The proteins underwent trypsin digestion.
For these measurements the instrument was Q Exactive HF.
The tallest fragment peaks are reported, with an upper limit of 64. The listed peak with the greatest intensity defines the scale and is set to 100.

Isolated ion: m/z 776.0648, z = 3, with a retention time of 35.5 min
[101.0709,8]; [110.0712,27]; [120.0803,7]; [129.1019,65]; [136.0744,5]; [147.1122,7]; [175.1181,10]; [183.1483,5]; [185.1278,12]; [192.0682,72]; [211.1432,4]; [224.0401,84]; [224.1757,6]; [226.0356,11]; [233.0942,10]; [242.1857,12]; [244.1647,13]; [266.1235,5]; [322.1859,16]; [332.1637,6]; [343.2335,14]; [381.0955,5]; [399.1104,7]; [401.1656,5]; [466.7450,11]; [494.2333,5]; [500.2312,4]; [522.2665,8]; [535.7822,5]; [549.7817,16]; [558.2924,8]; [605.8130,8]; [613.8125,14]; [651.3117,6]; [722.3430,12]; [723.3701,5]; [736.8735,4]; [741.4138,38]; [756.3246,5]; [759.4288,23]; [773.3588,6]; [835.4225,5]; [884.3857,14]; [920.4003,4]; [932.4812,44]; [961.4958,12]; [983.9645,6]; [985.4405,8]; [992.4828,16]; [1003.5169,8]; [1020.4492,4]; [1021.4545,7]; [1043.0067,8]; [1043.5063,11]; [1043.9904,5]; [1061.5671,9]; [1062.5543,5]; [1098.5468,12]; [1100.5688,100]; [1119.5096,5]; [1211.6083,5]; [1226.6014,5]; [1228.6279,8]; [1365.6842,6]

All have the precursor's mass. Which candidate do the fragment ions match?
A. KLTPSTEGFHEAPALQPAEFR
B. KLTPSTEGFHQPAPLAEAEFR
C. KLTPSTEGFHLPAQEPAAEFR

The answer is B. Matched b and y ions per candidate: 12 for A, 21 for B and 12 for C.

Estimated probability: 99%
Explained peaks:
101.0709  immonium Q
110.0712  immonium H
120.0803  immonium F
175.1181  y1
183.1483  internal PL-CO
185.1278  internal LA
211.1432  internal PL
224.1757  b2-H2O
242.1857  b2
266.1235  internal HQ
322.1859  y2
343.2335  b3
401.1656  internal AEAE
466.7450  y8^2
522.2665  y4
549.7817  b10^2
605.8130  y11-H2O^2
613.8125  b11^2
651.3117  y5
722.3430  y6
835.4225  y7
932.4812  y8
961.4958  b9
983.9645  y18-NH3^2
992.4828  y18^2
1003.5169  y9
1043.0067  y19^2
1043.5063  y19^2+i
1098.5468  b10
1100.5688  y10
1211.6083  y11-NH3
1226.6014  b11
1228.6279  y11
1365.6842  y12